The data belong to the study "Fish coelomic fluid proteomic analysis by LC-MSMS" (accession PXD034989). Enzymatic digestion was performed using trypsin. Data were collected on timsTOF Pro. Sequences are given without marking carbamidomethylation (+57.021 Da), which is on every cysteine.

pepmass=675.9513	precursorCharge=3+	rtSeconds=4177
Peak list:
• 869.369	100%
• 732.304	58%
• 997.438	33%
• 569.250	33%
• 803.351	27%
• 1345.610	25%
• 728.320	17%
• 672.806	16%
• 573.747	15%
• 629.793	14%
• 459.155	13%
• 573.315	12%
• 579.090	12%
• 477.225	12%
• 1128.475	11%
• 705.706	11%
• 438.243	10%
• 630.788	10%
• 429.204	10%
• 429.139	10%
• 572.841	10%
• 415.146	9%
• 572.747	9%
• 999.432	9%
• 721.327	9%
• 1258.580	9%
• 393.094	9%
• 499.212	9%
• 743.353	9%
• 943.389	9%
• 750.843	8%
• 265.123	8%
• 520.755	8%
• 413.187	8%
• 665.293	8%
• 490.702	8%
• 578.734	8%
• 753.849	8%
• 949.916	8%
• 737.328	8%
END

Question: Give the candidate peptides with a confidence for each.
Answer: EYEMESLFQHYCYAR (0.99)

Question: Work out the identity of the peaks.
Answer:
- a2, 265.12
- y7-NH3++, 490.70
- y7++, 499.21
- y4, 569.25
- y8++, 572.75
- y10++, 672.81
- y11-H2O++, 728.32
- y5, 732.30
- y11++, 737.33
- y6, 869.37
- y7, 997.44

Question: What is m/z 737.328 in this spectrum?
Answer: The m/z 737.328 peak is y11++, meaning the last 11 residues (ESLFQHYCYAR), charge 2+.

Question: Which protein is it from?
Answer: Xaa-Pro dipeptidase (LOC113118101, A0A6P6RBH2, Carassius auratus), residues 220 to 234 (shared; other genes: 4).